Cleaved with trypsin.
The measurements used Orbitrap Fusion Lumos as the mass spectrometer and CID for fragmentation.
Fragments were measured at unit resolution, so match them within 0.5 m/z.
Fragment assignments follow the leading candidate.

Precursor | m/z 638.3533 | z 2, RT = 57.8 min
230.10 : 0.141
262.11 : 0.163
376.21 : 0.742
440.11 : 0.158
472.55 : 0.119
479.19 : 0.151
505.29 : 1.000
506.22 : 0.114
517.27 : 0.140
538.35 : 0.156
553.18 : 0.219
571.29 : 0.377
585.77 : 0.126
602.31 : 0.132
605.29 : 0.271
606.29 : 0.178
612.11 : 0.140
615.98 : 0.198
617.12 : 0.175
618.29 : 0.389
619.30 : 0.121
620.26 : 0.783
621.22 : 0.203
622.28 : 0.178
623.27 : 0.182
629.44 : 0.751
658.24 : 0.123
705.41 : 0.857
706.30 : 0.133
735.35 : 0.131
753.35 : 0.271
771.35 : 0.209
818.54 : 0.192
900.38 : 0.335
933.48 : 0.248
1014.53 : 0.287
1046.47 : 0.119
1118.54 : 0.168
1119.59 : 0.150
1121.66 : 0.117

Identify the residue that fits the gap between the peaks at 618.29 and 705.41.
Between the peaks lies a gap of 87.12, matching serine (S), for which the residue mass is 87.03.

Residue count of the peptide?
A total of 9 residues.

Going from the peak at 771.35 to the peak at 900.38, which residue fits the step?
The spacing of 129.03 matches glutamate (E), whose residue mass is 129.04.

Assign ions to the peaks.
y1 at 376.21, y2 at 505.29, y3 at 618.29, y4 at 705.41, y5 at 818.54, y7 2+ at 538.35, b5 at 571.29, b6 at 658.24, b7 at 771.35, b8 at 900.38, b4-H2O at 440.11, b5-H2O at 553.18, b7-H2O at 753.35, prec-H2O 2+ at 629.44, y2 isotope at 506.22, y3 isotope at 619.30, y4 isotope at 706.30

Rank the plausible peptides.
EAQELSLEK[TMT6plex] 99%

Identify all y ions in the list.
y1, y2, y3, y4, y5 and y7.

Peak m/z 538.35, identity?
You are looking at y7 2+ at m/z 538.35, which corresponds to the last 7 residues (QELSLEK), charge 2+.